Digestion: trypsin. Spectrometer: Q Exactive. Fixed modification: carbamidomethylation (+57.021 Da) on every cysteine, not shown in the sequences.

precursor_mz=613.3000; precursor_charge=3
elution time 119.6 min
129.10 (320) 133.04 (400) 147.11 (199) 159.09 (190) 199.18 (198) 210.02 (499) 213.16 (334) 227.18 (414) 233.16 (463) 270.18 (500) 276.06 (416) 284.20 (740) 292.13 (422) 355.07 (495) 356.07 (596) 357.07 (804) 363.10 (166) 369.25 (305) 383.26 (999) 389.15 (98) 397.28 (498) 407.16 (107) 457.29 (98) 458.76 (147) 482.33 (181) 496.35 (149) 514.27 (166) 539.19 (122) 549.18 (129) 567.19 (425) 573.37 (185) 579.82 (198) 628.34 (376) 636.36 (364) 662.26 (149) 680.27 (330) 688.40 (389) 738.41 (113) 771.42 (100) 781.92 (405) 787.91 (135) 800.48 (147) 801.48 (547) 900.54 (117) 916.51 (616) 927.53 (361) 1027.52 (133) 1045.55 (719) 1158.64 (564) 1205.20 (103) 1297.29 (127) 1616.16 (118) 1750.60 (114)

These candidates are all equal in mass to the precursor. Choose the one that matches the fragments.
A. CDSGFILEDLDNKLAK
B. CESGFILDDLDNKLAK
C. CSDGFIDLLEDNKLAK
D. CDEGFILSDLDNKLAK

CDSGFILEDLDNKLAK, listed as A. Totals of matched b and y ions: 16 for A, 6 for B, 10 for C and 8 for D.

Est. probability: 90%
Annotated peaks:
| m/z | ion |
|---|---|
| 129.10 | y1-H2O+ |
| 133.04 | a1+ |
| 147.11 | y1+ |
| 276.06 | b2+ |
| 292.13 | int(SGF) |
| 363.10 | b3+ |
| 407.16 | int(DSGF) |
| 458.76 | y8++ |
| 514.27 | y9-H2O++ |
| 539.19 | a5+ |
| 549.18 | b5-H2O+ |
| 567.19 | b5+ |
| 573.37 | y5+ |
| 579.82 | y10++ |
| 636.36 | y11++ |
| 662.26 | b6-H2O+ |
| 680.27 | b6+ |
| 688.40 | y6+ |
| 738.41 | y13++ |
| 781.92 | y14++ |
| 801.48 | y7+ |
| 916.51 | y8+ |
| 1045.55 | y9+ |
| 1158.64 | y10+ |